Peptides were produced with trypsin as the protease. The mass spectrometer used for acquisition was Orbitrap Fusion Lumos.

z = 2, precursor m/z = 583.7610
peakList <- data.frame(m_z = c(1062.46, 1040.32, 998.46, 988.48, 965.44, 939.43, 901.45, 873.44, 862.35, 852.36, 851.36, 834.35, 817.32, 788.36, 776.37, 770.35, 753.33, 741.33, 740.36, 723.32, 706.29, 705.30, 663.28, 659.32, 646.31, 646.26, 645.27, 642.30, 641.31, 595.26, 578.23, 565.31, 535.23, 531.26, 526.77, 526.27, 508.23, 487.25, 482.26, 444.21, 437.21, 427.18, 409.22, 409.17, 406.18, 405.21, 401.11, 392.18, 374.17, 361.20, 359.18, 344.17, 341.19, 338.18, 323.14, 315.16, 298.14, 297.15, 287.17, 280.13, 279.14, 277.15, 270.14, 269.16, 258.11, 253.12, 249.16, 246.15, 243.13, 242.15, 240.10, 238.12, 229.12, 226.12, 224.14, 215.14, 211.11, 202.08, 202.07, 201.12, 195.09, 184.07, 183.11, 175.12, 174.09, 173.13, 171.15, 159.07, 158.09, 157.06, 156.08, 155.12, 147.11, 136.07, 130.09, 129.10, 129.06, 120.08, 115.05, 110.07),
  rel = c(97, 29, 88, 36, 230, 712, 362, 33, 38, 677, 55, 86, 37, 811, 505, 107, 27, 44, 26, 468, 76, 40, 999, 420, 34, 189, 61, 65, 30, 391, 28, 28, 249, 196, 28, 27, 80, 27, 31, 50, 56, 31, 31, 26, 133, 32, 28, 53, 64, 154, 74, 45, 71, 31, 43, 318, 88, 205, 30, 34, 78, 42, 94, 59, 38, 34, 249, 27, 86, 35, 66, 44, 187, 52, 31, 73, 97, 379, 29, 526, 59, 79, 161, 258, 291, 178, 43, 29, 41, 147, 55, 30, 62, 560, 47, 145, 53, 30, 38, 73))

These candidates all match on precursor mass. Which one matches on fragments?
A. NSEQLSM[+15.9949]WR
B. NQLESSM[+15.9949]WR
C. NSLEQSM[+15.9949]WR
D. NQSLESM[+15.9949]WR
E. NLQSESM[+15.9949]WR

Answer: C (NSLEQSM[+15.9949]WR).

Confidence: very high
Peak assignments: 158.09 y1-NH3, 174.09 a2, 175.12 y1, 184.07 b2-H2O, 202.08 b2, 287.17 a3, 297.15 b3-H2O, 298.14 y4++, 315.16 b3, 344.17 y2-NH3, 361.20 y2, 427.18 b4-NH3, 444.21 b4, 508.23 y3, 531.26 y4-CH4SO, 578.23 y4-NH3, 595.26 y4, 659.32 y5-CH4SO, 705.30 y5-H2O, 706.29 y5-NH3, 723.32 y5, 788.36 y6-CH4SO, 834.35 y6-H2O, 852.36 y6, 901.45 y7-CH4SO, 965.44 y7, 988.48 y8-CH4SO